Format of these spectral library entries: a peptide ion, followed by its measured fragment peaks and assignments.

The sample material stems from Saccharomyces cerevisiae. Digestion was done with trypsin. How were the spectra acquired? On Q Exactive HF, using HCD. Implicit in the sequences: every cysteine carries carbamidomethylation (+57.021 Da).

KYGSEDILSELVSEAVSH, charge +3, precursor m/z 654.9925
110.072: 24 (Imm-H) | 112.890: 5 | 120.081: 56 | 129.102: 40 | 130.050: 5 | 130.925: 6 | 132.102: 5 | 136.076: 37 (Imm-Y) | 143.118: 18 (int AV-CO) | 147.076: 5 |
147.113: 7 | 150.058: 6 | 156.077: 61 (y1) | 157.134: 5 | 159.092: 8 | 166.086: 14 | 169.134: 6 | 171.077: 6 | 171.113: 5 (int AV) | 173.128: 18 (int LS-CO) |
183.113: 8 (int LS-H2O) | 183.150: 9 | 185.129: 5 | 185.165: 17 (int LV-CO) | 186.125: 7 | 187.108: 10 (int VS) | 187.145: 10 | 189.087: 12 (int SE-CO) | 197.128: 7 | 199.072: 10 (int SE-H2O) |
199.181: 6 | 201.123: 18 (int LS) | 211.145: 6 | 213.160: 7 (int LV) | 215.139: 12 (int EL-CO) | 217.082: 31 (int SE) | 219.134: 9 | 225.099: 18 (y2-H2O) | 227.103: 5 | 229.118: 10 (int DI) |
237.124: 5 | 243.109: 78 (y2) | 243.134: 7 (int EL) | 244.166: 5 | 258.146: 5 (int AVS) | 263.140: 9 | 286.140: 11 | 288.118: 18 (int SEA) | 312.155: 6 (int LSE-H2O) | 330.167: 11 (int LSE) |
342.173: 17 (y3) | 369.177: 7 | 387.186: 14 (int VSEA) | 413.212: 25 (y4) | 456.208: 5 | 474.222: 7 | 524.247: 8 (y5-H2O) | 542.254: 23 (y5) | 552.196: 5 | 552.766: 7 (b10-H2O^2) |
565.258: 5 (b5) | 611.277: 10 (y6-H2O) | 614.679: 7 | 615.299: 7 | 629.289: 100 (y6) | 646.350: 8 | 662.277: 5 (b6-H2O) | 680.288: 33 (b6) | 710.353: 8 (y7-H2O) | 716.338: 6 |
728.357: 55 (y7) | 765.379: 11 (a7) | 775.367: 8 (b7-H2O) | 778.365: 6 | 793.372: 66 (b7) | 804.369: 7 | 841.442: 18 (y8) | 853.448: 5 | 865.429: 5 | 866.428: 7 |
885.128: 8 | 888.452: 5 (b8-H2O) | 906.457: 32 (b8) | 907.472: 12 | 919.532: 5 | 924.486: 8 | 975.475: 19 (b9-H2O) | 991.432: 5 | 993.485: 11 (b9) | 995.474: 9 |
1023.556: 5 | 1057.525: 11 (y10) | 1058.512: 6 | 1095.527: 7 | 1104.520: 16 (b10-H2O) | 1122.531: 76 (b10) | 1124.521: 10 | 1207.628: 5 (a11) | 1235.615: 31 (b11) | 1383.006: 9
Match probability: 99%

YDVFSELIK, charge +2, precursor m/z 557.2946
112.884: 1 | 119.049: 5 | 120.081: 10 (Imm-F) | 129.102: 5 (y1-H2O) | 130.087: 5 (y1-NH3) | 130.911: 1 | 136.076: 100 (Imm-Y) | 147.044: 3 | 147.113: 10 (y1) | 153.643: 2 |
162.092: 1 | 182.853: 1 | 187.108: 3 (int DV-CO) | 199.181: 2 (int LI-CO) | 203.103: 1 | 206.082: 1 | 207.113: 7 (int FS-CO) | 215.103: 2 (int DV) | 217.079: 4 | 219.149: 5 (int VF-CO) |
221.238: 2 | 227.176: 1 (int LI) | 233.092: 21 | 235.107: 3 (int FS) | 243.135: 2 (int EL) | 247.145: 2 (int VF) | 251.103: 32 (a2) | 260.197: 10 (y2) | 262.072: 1 | 273.144: 2 |
279.097: 46 (b2) | 330.166: 13 (int SEL) | 332.162: 3 | 334.178: 1 (int VFS) | 345.670: 1 | 345.714: 1 | 346.140: 7 (int FSE-H2O) | 362.170: 3 (int DVF) | 364.150: 11 (int FSE) | 373.281: 10 (y3) |
378.166: 4 (b3) | 413.168: 1 | 415.257: 1 | 429.237: 2 | 443.250: 3 (int SELI) | 445.204: 3 | 449.248: 3 | 451.500: 2 | 459.225: 2 | 463.221: 4 (int VFSE) |
477.235: 16 (int FSEL) | 479.227: 1 | 484.315: 1 (y4-H2O) | 502.327: 3 (y4) | 531.285: 2 | 548.310: 3 | 560.235: 6 | 562.326: 2 | 572.312: 2 | 576.303: 5 |
578.246: 4 | 589.356: 22 (y5) | 589.463: 1 | 590.348: 4 | 614.574: 2 | 673.318: 2 | 689.388: 1 | 691.333: 5 | 718.415: 2 (y6-H2O) | 724.291: 1 |
736.425: 40 (y6) | 835.494: 31 (y7) | 885.054: 2 | 912.591: 1 | 932.510: 1 (y8-H2O) | 950.520: 24 (y8)
Match probability: 99%

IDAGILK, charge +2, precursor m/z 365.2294
110.072: 13 | 112.886: 2 | 112.894: 2 | 115.087: 2 | 116.071: 3 | 120.081: 20 | 128.107: 2 | 129.102: 46 (y1-H2O) | 130.065: 5 | 130.087: 17 (y1-NH3) |
130.929: 2 | 132.081: 5 | 132.102: 2 | 133.061: 3 | 134.096: 9 | 136.076: 6 | 141.103: 2 | 143.118: 9 (int GI-CO) | 147.113: 35 (y1) | 153.656: 3 |
155.118: 2 | 156.077: 4 | 157.134: 3 | 158.093: 2 | 159.077: 4 (int DA-CO) | 159.092: 4 | 166.086: 3 | 171.113: 3 (int GI) | 171.149: 9 | 173.129: 7 |
175.119: 13 | 182.859: 3 | 183.113: 17 | 183.149: 6 | 185.165: 3 | 186.124: 2 | 187.072: 6 (int DA) | 187.144: 4 | 188.071: 2 | 197.129: 5 |
197.165: 3 | 199.144: 3 | 199.180: 6 | 200.145: 3 | 201.124: 28 (a2) | 211.145: 4 | 212.104: 5 | 215.140: 3 | 221.255: 2 | 222.129: 2 |
229.117: 19 (b2) | 240.098: 6 | 242.150: 20 (int AGI) | 242.186: 8 (y2-H2O) | 244.093: 29 (int DAG) | 246.182: 2 | 251.149: 3 | 260.197: 47 (y2) | 266.153: 2 | 273.176: 3 |
274.119: 3 | 284.197: 2 (int GIL) | 291.175: 2 | 308.677: 4 | 310.212: 3 | 311.172: 2 | 327.238: 3 | 329.183: 21 (a4) | 339.167: 2 (b4-H2O) | 345.728: 3 |
347.185: 3 | 355.235: 3 (int AGIL) | 357.177: 35 (b4) | 369.223: 5 | 371.171: 3 | 373.281: 5 (y3) | 377.197: 3 | 387.267: 2 | 425.243: 2 | 430.303: 15 (y4) |
433.761: 3 | 442.266: 4 (a5) | 451.543: 3 | 452.251: 2 (b5-H2O) | 458.309: 3 | 466.302: 3 | 470.259: 6 (b5) | 471.291: 2 | 490.286: 6 | 501.341: 47 (y5) |
502.356: 5 | 519.293: 3 | 524.332: 2 | 568.346: 6 | 598.358: 7 (y6-H2O) | 599.344: 4 (y6-NH3) | 614.568: 2 | 614.684: 2 | 615.384: 3 | 616.367: 100 (y6)
Match probability: 99%

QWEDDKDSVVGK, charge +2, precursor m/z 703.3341
110.072: 11 | 112.874: 5 | 129.102: 51 (y1-H2O) | 130.065: 14 | 130.086: 18 (y1-NH3) | 147.077: 14 | 147.113: 30 (y1) | 156.076: 7 | 159.091: 7 (Imm-W) | 182.838: 5 |
185.091: 8 | 186.124: 22 (y2-H2O) | 187.107: 11 (y2-NH3) | 201.122: 6 | 204.135: 100 (y2) | 209.139: 7 | 221.234: 6 | 229.118: 16 | 237.133: 6 | 242.185: 6 |
244.127: 6 (int DK) | 246.144: 8 | 264.108: 6 | 269.140: 15 | 270.124: 36 | 270.179: 7 | 273.127: 6 | 280.105: 6 | 282.119: 35 | 287.150: 33 (a2) |
297.134: 15 (b2-H2O) | 298.118: 22 (b2-NH3) | 303.094: 5 | 315.146: 8 (b2) | 328.185: 7 | 329.188: 8 | 345.676: 6 | 353.194: 10 | 359.154: 5 (int DDK) | 381.188: 17 |
402.268: 5 (y4) | 424.227: 6 (y8^2) | 426.175: 8 (b3-H2O) | 427.159: 6 (b3-NH3) | 430.229: 6 (int KDSV) | 440.220: 6 | 444.186: 5 (b3) | 451.498: 7 | 457.232: 9 | 458.232: 15 |
481.742: 6 (y9^2) | 489.305: 21 (y5) | 493.694: 5 (b8-H2O^2) | 529.225: 11 | 537.260: 8 (y10-H2O^2) | 541.201: 11 (b4-H2O) | 546.262: 7 (y10^2) | 569.757: 7 | 578.762: 8 | 604.329: 17 (y6) |
614.539: 6 | 630.281: 5 (b11^2) | 630.782: 6 (b11^2+i) | 639.309: 9 (y11^2) | 650.339: 8 | 656.233: 19 (b5-H2O) | 657.219: 5 (b5-NH3) | 660.280: 6 | 682.371: 21 | 685.320: 13 |
694.329: 86 (parent-H2O^2) | 694.824: 96 (parent-NH3^2) | 732.426: 16 (y7) | 771.307: 8 | 789.326: 9 | 847.453: 22 (y8) | 882.315: 7 | 884.928: 6 | 888.382: 5 | 899.350: 9 (b7-H2O) |
900.338: 21 (b7-NH3) | 909.435: 7 | 927.457: 63 | 962.480: 34 (y9) | 963.465: 8 | 969.363: 12 | 986.372: 5 | 987.371: 15 (b8-NH3) | 1026.510: 8 | 1057.446: 6 |
1058.425: 7 | 1067.447: 8 | 1068.433: 11 | 1073.506: 11 (y10-H2O) | 1085.452: 15 (b9-H2O) | 1091.523: 43 (y10) | 1184.527: 14 (b10-H2O) | 1185.499: 7 (b10-NH3) | 1277.580: 6 | 1382.677: 7
Match probability: 99%